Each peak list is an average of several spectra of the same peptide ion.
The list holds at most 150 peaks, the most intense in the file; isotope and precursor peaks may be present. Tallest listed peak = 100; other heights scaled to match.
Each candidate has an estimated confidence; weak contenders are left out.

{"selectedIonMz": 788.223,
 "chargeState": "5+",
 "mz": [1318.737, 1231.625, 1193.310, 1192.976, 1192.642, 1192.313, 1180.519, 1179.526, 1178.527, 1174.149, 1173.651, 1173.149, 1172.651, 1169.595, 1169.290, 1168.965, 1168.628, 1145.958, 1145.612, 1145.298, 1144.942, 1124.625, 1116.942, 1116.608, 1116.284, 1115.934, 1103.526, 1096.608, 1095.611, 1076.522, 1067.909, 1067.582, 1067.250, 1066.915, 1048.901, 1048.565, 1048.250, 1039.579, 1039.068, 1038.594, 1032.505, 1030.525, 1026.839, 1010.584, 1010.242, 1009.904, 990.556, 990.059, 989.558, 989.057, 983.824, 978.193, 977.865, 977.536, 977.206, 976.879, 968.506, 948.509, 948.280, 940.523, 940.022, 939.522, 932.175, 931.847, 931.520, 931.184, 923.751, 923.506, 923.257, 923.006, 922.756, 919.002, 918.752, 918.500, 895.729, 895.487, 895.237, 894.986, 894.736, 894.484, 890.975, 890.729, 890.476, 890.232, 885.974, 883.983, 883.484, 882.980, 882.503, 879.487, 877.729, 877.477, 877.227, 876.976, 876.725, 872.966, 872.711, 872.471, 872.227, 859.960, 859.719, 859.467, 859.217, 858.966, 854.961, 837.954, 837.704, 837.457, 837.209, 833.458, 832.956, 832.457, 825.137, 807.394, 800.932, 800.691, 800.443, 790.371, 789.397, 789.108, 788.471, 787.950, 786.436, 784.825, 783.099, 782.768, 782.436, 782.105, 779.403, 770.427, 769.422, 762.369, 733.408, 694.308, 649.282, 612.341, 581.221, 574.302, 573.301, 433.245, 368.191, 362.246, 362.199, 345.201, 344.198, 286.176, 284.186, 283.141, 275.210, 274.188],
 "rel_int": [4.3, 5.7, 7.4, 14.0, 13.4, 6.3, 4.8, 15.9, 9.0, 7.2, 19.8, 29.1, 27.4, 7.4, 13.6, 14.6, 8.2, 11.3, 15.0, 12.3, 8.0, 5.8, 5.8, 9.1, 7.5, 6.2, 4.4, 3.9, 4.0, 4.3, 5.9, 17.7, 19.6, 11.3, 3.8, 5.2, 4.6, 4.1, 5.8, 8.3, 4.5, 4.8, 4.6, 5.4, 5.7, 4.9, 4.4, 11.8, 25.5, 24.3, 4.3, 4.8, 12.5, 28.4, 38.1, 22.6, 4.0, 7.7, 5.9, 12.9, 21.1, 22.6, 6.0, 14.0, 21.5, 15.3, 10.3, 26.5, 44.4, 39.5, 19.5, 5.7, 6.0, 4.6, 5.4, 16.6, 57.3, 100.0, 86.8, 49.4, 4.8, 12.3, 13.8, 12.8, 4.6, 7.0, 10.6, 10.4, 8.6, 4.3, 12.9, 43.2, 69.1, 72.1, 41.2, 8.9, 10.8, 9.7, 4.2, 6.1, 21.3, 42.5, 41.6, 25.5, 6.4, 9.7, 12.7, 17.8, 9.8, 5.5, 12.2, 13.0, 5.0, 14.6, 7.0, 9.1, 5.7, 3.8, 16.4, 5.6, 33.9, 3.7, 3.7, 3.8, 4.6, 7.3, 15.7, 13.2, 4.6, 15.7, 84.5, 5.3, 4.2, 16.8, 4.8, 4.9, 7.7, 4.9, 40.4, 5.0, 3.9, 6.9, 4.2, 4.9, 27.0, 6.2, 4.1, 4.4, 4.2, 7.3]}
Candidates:
1. FTIAASFGN(+0.98)VHGVYKPGNVVLTPTILRDSQEYVSKK	fairly confident, 90%
2. FTIAASFGNVHGVYKPGN(+0.98)VVLTPTILRDSQEYVSKK	doubtful, 5%
Localization is not certain.
Molecular formula: C180H282N46O53 | Monoisotopic mass: 3936.0785 Da | Cleavages seen: 18 of 35 | Source protein: Fructose-bisphosphate aldolase class 2 (fbaA, P0AB71) | Protein positions: 217-252 | Organism: Escherichia coli
Explained peaks for the first candidate:
275.210,y2
362.246,y3
968.506,y8
733.408,y12++
832.457,y14++
882.980,y15++
939.522,y16++
989.057,y17++
1038.594,y18++
1095.611,y19++
1172.651,y21++
782.105,y21+++
931.184,y25+++
976.879,y26+++
1009.904,y27+++
1048.250,y28+++
1116.284,y30+++
1145.298,y31+++
433.245,b4
1030.525,b20++
344.198,b3-H2O
573.301,b6-H2O
784.825,precursor-NH3^5
286.176,internal TIA
368.191,internal PGNV
345.201,b3-H2O iso1
574.302,b6-H2O iso1
782.436,y21+++ iso1
782.768,y21+++ iso2
783.099,y21+++ iso3
832.956,y14++ iso1
833.458,y14++ iso2
883.484,y15++ iso1
883.983,y15++ iso2
931.520,y25+++ iso1
931.847,y25+++ iso2
932.175,y25+++ iso3
940.022,y16++ iso1
940.523,y16++ iso2
977.206,y26+++ iso1
977.536,y26+++ iso2
977.865,y26+++ iso3
989.558,y17++ iso1
990.059,y17++ iso2
990.556,y17++ iso3
1010.242,y27+++ iso1
1010.584,y27+++ iso2
1116.608,y30+++ iso1
1116.942,y30+++ iso2
1173.149,y21++ iso1
1173.651,y21++ iso2
1174.149,y21++ iso3

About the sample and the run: Organism: Escherichia coli. Fragmentation = HCD.